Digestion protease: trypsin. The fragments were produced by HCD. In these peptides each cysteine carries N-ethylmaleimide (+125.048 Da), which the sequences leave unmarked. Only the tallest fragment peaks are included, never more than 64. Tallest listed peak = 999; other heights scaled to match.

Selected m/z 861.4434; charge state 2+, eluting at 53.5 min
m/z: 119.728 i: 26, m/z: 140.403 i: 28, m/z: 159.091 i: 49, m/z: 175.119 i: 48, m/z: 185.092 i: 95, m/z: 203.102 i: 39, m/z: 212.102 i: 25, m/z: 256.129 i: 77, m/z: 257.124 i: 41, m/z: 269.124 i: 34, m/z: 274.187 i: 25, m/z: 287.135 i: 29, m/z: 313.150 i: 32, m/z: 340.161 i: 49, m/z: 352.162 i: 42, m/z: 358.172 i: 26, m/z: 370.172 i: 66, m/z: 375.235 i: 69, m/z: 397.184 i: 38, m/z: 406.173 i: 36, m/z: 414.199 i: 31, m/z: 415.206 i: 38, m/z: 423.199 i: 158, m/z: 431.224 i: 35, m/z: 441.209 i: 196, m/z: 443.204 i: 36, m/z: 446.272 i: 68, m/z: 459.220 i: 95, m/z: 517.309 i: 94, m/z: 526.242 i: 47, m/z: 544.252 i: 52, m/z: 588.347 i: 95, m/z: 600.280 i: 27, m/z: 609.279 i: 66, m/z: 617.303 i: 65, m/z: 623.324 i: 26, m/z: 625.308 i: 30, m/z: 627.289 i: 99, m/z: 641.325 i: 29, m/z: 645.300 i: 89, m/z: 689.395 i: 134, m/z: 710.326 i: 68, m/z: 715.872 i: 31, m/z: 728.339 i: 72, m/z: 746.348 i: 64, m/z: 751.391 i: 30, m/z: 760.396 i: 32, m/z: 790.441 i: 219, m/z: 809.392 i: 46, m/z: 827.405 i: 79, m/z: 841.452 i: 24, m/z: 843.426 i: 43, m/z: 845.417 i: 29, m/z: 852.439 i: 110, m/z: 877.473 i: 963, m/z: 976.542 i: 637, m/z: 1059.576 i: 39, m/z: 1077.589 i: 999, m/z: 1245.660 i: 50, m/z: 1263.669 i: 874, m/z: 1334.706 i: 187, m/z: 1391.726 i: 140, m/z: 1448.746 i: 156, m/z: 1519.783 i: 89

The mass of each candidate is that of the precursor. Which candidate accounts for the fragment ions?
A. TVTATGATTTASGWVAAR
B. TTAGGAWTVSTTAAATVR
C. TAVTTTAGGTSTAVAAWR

B = TTAGGAWTVSTTAAATVR. Per candidate, the matched b and y ions number 1 for A, 22 for B and 2 for C.

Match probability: 0.99
Peaks accounted for:
175.119	y1
274.187	y2
375.235	y3
446.272	y4
517.309	y5
588.347	y6
689.395	y7
790.441	y8
877.473	y9
976.542	y10
1077.589	y11
1263.669	y12
1334.706	y13
1391.726	y14
1448.746	y15
1519.783	y16
760.396	y16 2+
203.102	b2
459.220	b6
645.300	b7
746.348	b8
845.417	b9
1059.576	y11-H2O
1245.660	y12-H2O
715.872	y15-H2O 2+
751.391	y16-H2O 2+
185.092	b2-H2O
256.129	b3-H2O
313.150	b4-H2O
370.172	b5-H2O
441.209	b6-H2O
627.289	b7-H2O
728.339	b8-H2O
827.405	b9-H2O
431.224	a6
617.303	a7
852.439	p-H2O 2+
257.124	internal AGGA
287.135	internal TAGG
159.091	imm(W)